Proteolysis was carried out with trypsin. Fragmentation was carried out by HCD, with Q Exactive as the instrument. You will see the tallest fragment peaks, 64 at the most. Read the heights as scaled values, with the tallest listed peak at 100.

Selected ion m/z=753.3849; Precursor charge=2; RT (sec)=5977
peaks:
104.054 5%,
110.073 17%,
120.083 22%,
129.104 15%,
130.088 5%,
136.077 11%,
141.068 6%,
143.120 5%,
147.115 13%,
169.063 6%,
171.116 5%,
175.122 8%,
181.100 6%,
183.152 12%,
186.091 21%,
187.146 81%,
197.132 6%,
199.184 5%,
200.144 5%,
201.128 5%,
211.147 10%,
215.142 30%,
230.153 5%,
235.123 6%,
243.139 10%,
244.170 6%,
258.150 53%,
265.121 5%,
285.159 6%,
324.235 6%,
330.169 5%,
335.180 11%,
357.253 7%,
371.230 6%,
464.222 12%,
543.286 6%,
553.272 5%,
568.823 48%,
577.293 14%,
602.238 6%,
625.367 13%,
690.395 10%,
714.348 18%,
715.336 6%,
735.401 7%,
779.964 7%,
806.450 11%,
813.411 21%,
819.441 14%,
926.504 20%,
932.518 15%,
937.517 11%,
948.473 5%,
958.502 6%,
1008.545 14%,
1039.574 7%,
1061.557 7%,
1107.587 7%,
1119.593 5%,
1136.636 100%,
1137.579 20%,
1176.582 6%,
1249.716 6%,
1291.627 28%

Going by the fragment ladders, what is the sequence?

The precursor's neutral mass is 1504.755 Da, given m/z 753.3849 and charge 2+.

With water plus a proton (19.018) as the starting point, the y ladder from the C-terminus reads:
y1 147.115: +128.097 = K
y3 335.180: +188.065 = a gap that could be G + M, or S + T
y4 464.222: +129.042 = E
y5 577.293: +113.071 = L/I
y6 690.395: +113.102 = L/I
y7 819.441: +129.046 = E
y8 932.518: +113.077 = L/I
y9 1061.557: +129.039 = E
y10 1176.582: +115.025 = D
y11 1291.627: +115.045 = possibly D
Final y -> MH+: 214.14 = a gap that could be L/I + T

From the N-terminus, the b series, with one proton (1.007) as its origin:
b2 215.142: +214.135 = a gap that could be L/I + T
b3 330.169: +115.027 = possibly D

Together the steps give <gap 214.135><gap 115.027>DELELLE<gap 188.065>K, with each open stretch written as its mass. I and L are not distinguished.

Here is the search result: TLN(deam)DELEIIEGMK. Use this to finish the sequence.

The gap of 214.135 is TL, calculated 214.132.
The gap of 115.027 is N(deam), calculated 115.027.
The gap of 188.065 is GM, calculated 188.062.
The peptide's calculated mass is 1504.733 Da.

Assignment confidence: 99%
Annotation:
104.054 → imm M
129.104 → y1-H2O
130.088 → y1-NH3
147.115 → y1
187.146 → a2
197.132 → b2-H2O
215.142 → b2
330.169 → b3
335.180 → y3
464.222 → y4
577.293 → y5
690.395 → y6
819.441 → y7
932.518 → y8
1061.557 → y9
1176.582 → y10
1291.627 → y11